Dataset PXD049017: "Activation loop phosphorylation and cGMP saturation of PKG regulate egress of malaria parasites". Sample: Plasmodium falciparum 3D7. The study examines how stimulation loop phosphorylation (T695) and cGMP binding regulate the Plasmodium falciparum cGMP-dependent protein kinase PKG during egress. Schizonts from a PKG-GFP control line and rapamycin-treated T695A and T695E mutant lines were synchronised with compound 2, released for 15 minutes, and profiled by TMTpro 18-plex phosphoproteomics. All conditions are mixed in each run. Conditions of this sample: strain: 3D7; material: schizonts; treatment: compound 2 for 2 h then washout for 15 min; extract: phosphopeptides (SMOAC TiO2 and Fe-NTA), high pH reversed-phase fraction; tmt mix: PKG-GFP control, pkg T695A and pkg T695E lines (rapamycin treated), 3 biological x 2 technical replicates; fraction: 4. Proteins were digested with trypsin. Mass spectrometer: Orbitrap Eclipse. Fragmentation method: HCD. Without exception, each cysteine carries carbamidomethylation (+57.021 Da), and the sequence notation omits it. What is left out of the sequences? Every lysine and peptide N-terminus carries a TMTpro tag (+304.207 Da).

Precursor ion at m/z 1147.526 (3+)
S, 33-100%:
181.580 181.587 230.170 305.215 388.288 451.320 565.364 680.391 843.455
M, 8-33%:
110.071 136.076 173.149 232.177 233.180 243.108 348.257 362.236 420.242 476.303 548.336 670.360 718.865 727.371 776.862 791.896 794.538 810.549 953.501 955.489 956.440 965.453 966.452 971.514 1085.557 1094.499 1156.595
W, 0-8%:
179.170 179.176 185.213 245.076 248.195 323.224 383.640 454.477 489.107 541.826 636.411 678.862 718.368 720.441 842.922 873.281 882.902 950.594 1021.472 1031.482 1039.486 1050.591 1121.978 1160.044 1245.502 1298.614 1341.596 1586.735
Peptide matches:
  GKSS(+79.97)NCNDETMDEQANQYDNK, probability 60%
  GKS(+79.97)SNCNDETMDEQANQYDNK, probability 30%
  GKSSNCNDET(+79.97)MDEQANQYDNK, probability 5%
These differ only in where the modification sits.
Protein: Midasin (PF3D7_1434500, Q8ILB9)
Protein positions: 7436-7456
Neutral mass: 3439.556 Da
Assignments (best match): 136.08 = imm Y, 305.22 = whole tag, 362.24 = b1, 451.32 = y1, 548.34 = y2-NH3, 565.36 = y2, 680.39 = y3, 727.37 = b8-H3PO4++, 791.90 = b9-H3PO4++, 794.54 = b2, 843.46 = y4, 950.59 = b4-H3PO4, 953.50 = y5-H2O, 965.45 = b12-H3PO4++, 971.51 = y5, 1085.56 = y6, 1156.60 = y7